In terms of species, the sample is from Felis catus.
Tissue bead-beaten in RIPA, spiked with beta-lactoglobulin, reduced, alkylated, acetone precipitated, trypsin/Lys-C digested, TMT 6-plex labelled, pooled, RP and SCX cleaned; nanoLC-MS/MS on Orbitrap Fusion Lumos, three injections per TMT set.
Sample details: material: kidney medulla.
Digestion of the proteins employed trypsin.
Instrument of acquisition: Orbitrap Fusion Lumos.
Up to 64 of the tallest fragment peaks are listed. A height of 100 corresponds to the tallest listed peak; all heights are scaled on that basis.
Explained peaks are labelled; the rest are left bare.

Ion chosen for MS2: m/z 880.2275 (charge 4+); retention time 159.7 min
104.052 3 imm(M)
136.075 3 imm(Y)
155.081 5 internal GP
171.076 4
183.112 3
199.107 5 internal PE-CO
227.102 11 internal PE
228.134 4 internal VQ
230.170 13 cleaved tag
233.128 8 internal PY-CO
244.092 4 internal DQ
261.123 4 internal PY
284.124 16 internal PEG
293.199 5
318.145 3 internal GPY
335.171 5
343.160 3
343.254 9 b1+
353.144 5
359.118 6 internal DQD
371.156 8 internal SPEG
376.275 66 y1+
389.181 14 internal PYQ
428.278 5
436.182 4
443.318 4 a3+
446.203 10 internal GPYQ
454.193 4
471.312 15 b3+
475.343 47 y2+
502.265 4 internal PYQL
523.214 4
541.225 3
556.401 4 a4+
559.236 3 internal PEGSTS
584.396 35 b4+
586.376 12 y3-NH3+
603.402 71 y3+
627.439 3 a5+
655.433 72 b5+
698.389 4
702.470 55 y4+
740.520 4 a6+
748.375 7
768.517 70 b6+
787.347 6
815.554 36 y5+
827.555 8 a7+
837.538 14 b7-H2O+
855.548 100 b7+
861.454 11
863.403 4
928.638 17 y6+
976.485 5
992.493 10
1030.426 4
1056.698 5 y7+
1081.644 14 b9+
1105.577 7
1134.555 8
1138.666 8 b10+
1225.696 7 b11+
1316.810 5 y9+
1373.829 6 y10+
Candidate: [+229.1629]-LGALALSPEGSTSLDQDMEGPYQLLVQVK[+229.1629]
Probability: 99%
Close rivals: nothing close
Molecular formula: C150[13C]8H259N35[15N]2O50S
Monoisotopic mass: 3516.8791 Da
Backbone bonds with an ion: 18 of 28
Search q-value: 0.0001
Neutral mass: 3516.881 Da
Likely co-fragmented peptide: [+229.1629]-IYPEEMIQTGISAIDGMNSIAR, charge 3, m/z 880.12; its peaks: 748.375 -> y7+, 861.454 -> b5+, 863.403 -> y8+, 976.485 -> y9+, 992.493 -> b6+, 1105.577 -> b7+, 1134.555 -> y11+